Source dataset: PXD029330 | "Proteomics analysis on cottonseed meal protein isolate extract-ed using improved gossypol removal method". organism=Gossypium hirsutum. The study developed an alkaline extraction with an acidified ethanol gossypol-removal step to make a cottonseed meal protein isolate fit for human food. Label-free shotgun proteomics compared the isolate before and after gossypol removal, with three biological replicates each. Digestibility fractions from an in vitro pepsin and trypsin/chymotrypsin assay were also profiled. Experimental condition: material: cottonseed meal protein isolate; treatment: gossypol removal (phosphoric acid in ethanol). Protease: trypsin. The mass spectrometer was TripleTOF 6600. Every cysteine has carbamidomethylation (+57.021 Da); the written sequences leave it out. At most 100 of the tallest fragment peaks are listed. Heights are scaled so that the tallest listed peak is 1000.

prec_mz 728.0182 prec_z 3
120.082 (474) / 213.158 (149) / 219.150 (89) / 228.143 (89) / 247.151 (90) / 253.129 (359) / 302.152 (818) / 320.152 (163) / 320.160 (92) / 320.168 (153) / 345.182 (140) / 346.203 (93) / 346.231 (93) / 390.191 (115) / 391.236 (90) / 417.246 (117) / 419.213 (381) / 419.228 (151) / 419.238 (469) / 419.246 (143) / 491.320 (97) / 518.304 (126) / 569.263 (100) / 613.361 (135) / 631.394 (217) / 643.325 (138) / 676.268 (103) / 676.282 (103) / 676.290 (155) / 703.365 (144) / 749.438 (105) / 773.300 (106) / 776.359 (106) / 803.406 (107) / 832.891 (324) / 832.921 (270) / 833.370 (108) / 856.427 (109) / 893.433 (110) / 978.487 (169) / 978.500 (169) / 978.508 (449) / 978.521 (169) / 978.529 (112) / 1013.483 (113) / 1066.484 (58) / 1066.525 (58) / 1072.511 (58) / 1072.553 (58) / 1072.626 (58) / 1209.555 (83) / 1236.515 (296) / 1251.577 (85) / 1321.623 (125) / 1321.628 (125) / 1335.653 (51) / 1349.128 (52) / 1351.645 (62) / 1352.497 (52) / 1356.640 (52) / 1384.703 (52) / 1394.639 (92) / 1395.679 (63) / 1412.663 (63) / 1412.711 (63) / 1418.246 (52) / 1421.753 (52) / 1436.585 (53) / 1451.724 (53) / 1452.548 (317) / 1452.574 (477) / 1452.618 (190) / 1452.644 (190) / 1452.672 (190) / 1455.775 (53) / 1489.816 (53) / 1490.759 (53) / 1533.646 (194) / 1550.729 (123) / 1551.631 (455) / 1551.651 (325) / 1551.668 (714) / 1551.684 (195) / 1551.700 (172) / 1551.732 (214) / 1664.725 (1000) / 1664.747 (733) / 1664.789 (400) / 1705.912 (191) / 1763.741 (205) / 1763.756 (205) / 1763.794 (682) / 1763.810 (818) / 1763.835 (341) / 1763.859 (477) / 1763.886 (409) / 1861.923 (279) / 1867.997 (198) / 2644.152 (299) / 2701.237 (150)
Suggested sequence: ATFVVLVTDGNGHVEMVCPH
Chance of being right: 85%
Monoisotopic mass: 2181.0347 Da; Share of listed intensity explained: 29%; Precursor neutral mass: 2181.033 Da; Residues the ladder does not order: A1-F3, G10-C18, P19-H20
Peak labels:
m/z 253.129: y2
m/z 1236.515: y11
m/z 676.282: y12++
m/z 1452.618: y13
m/z 1551.668: y14
m/z 1664.747: y15
m/z 832.891: y15++
m/z 1763.810: y16
m/z 320.160: b3
m/z 419.228: b4
m/z 518.304: b5
m/z 631.394: b6
m/z 1533.646: y14-H2O
m/z 302.152: b3-H2O
m/z 613.361: b6-H2O
m/z 391.236: a4
m/z 120.082: imm. F